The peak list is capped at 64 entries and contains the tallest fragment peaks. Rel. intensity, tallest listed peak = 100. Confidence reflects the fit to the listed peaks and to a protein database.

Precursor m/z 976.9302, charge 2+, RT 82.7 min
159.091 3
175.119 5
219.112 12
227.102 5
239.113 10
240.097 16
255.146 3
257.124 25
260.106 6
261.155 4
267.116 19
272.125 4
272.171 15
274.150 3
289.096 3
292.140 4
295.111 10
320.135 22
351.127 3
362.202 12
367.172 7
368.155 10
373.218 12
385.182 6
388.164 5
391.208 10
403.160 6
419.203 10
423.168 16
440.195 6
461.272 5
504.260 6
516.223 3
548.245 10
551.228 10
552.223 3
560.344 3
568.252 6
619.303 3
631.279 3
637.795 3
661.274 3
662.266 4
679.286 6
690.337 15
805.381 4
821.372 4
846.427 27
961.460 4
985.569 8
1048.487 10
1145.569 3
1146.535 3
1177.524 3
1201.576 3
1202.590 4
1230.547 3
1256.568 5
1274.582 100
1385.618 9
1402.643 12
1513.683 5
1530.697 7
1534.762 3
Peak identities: [(159.091, "imm. W"), (175.119, "y1+"), (227.102, "int. PE"), (255.146, "y2-NH3+"), (257.124, "int. QQ"), (260.106, "int. MQ"), (267.116, "a2+"), (272.125, "int. DGV"), (272.171, "y2+"), (295.111, "b2+"), (373.218, "y3+"), (385.182, "int. QQQ"), (388.164, "int. MQQ"), (423.168, "b3+"), (504.260, "y4+"), (516.223, "int. MQQQ"), (551.228, "b4+"), (637.795, "y11++"), (661.274, "b5-H2O+"), (662.266, "b5-NH3+"), (679.286, "b5+"), (690.337, "y5+"), (821.372, "y14-NH3++"), (846.427, "y7+"), (961.460, "y8+"), (1048.487, "y9+"), (1177.524, "y10+"), (1256.568, "y11-H2O+"), (1274.582, "y11+"), (1385.618, "y12-NH3+"), (1402.643, "y12+"), (1513.683, "y13-NH3+"), (1530.697, "y13+")]
Assignment: YMQQQPESDGVWMTPR (prob. 0.99)
Formula: C84H125N23O27S2 | Bonds covered: 13 of 15 | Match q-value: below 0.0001 | Protein: SH3b domain-containing protein (SPO0041, Q5LWJ8) | Observed mass: 1951.846 Da

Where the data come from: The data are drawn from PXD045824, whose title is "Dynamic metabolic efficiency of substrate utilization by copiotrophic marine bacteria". Species in the dataset: Alteromonas macleodii and Ruegeria pomeroyi DSS-3. Experimental condition: strain: DSS-3; material: cells; medium: acetate. Proteolysis was carried out with trypsin. MS instrument: Orbitrap Fusion.